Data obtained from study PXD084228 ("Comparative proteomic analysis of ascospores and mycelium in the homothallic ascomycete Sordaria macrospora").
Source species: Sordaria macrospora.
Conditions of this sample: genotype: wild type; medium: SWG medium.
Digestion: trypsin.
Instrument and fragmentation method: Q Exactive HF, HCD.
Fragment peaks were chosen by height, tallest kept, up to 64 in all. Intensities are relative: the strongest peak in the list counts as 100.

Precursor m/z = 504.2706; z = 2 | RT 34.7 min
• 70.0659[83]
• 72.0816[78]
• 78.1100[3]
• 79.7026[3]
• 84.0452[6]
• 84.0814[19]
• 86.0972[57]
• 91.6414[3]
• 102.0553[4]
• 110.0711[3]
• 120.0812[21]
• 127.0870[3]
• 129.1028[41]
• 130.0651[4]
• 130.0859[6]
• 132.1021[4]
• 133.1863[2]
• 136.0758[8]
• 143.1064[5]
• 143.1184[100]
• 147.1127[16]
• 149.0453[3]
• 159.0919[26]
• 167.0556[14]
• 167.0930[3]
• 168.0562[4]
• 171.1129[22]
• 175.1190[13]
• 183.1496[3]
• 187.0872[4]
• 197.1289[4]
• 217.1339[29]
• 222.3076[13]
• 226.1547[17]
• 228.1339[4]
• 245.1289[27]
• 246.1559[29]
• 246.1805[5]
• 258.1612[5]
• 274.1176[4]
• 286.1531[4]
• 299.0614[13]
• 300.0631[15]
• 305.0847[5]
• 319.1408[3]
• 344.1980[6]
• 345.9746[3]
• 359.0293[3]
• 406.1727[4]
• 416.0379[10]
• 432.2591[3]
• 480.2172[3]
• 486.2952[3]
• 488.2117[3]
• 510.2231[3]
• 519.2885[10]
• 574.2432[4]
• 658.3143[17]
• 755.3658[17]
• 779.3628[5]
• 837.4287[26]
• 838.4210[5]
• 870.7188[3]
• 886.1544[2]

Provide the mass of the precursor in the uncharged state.
Evaluating 2 × (m/z − 1.00728) gives 1006.527 Da.

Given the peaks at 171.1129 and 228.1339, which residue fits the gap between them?
The gap comes to 57.0210. The residue that fits is glycine (G), residue mass 57.0215.

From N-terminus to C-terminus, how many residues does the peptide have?
It has 9 residues.

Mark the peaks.
147.1127 y1 +K
246.1805 y2 +V
432.2591 y3 +W
519.2885 y4 +S
837.4287 y7 +GNF
171.1129 b2 +AV
228.1339 b3 +G
129.1028 y1-H2O
130.0859 y1-NH3
143.1184 a2
319.1408 internal-GNF
406.1727 internal-GNFS
72.0816 immonium V
84.0814 immonium K-NH3
120.0812 immonium F
159.0919 immonium W

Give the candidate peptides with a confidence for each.
* AVGNFSWVK (almost certain)

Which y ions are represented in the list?
y1, y2, y3, y4 and y7.

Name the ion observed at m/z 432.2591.
m/z: 432.2591 | Ion: y3 | Description: the last 3 residues (WVK), charge 1+